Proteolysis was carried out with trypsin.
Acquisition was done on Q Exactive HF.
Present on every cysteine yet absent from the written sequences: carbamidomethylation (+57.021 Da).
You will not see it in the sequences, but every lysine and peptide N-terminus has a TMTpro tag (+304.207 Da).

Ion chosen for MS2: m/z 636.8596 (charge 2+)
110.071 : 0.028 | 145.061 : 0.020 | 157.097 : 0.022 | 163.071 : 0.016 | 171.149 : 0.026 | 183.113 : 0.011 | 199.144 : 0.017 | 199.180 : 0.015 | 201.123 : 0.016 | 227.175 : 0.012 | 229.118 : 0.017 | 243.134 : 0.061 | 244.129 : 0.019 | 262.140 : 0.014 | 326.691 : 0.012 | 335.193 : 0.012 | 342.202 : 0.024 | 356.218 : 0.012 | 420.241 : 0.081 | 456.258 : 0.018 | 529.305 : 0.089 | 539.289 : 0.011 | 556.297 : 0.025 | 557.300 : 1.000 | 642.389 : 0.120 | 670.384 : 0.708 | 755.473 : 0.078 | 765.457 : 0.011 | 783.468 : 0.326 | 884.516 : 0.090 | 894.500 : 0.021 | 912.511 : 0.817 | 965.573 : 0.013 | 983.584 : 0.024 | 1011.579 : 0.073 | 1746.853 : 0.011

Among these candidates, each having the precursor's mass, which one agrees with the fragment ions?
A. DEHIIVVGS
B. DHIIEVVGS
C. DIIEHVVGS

Answer: B (DHIIEVVGS). A count of matched b and y ions gives 5 for A, 8 for B and 5 for C.

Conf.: 0.99
Ions assigned: Imm-H at 110.071, y2-H2O at 145.061, int VG at 157.097, y2 at 163.071, int VV-CO at 171.149, int VV at 199.144, int II-CO at 199.180, int EV-CO at 201.123, int II at 227.175, int EV at 229.118, int IE at 243.134, y3-H2O at 244.129, y3 at 262.140, int IEV at 342.202, int IIE at 356.218, b1 at 420.241, a2 at 529.305, b2-H2O at 539.289, b2 at 557.300, a3 at 642.389, b3 at 670.384, a4 at 755.473, b4-H2O at 765.457, b4 at 783.468, a5 at 884.516, b5-H2O at 894.500, b5 at 912.511, a6 at 983.584, b6 at 1011.579